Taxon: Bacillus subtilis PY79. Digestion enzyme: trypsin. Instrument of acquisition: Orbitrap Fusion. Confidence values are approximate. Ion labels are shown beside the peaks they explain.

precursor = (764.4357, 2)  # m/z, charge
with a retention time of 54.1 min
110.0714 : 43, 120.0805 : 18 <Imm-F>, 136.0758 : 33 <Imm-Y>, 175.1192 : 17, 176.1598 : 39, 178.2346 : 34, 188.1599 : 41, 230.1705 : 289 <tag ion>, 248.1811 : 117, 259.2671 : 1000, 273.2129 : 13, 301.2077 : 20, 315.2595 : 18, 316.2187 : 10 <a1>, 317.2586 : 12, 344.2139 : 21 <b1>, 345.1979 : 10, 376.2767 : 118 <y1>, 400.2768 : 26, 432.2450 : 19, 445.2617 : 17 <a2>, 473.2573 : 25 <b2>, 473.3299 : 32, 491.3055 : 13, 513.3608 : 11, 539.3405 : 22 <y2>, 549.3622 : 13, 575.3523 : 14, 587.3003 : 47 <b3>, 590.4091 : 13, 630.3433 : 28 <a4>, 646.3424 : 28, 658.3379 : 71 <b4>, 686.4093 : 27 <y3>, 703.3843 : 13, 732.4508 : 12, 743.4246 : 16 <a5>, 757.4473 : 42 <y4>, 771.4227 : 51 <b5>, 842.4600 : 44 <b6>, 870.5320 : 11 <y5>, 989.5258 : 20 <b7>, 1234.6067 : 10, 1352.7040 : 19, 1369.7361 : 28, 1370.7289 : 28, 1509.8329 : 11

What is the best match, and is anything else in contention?
1. [TMT6plex]-NENAIAFYK[TMT6plex] - 99%

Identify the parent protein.
Spermidine/spermine N(1)-acetyltransferase (paiA, P21340), residues 135 to 143.